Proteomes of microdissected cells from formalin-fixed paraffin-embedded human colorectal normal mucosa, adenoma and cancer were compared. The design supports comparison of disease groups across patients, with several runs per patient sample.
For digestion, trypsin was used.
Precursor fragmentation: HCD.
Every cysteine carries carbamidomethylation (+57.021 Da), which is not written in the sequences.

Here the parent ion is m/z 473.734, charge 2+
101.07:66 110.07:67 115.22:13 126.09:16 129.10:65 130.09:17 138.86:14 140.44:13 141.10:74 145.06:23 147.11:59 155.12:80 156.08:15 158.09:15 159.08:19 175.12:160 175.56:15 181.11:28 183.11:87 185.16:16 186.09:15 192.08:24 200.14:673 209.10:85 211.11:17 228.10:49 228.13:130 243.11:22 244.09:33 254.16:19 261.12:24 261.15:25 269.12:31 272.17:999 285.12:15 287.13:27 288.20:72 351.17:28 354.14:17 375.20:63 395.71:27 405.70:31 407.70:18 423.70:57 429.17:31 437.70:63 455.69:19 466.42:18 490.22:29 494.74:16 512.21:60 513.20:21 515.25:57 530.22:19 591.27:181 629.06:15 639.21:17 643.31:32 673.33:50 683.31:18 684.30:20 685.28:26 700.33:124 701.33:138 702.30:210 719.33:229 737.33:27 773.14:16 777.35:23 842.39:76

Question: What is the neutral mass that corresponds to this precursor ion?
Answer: 945.453 Da. Working: subtract the proton mass 1.00728 from the m/z, then multiply by 2.

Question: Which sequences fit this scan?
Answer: NIQTDNNK, 0.99

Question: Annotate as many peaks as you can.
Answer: {"101.07": "imm Q", "129.10": "y1-18", "130.09": "y1-17", "147.11": "y1", "200.14": "a2", "211.11": "b2-17", "228.13": "b2", "261.15": "y2", "287.13": "y5-18(2+)", "351.17": "y6-18(2+)", "375.20": "y3", "407.70": "y7-18(2+)", "490.22": "y4", "591.27": "y5", "701.33": "y6-18", "702.30": "y6-17", "719.33": "y6"}

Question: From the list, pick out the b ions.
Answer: b2.

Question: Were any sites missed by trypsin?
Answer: No, none.

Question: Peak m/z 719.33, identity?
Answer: At m/z 719.33 the ion is y6, which denotes the last 6 residues (QTDNNK), charge 1+.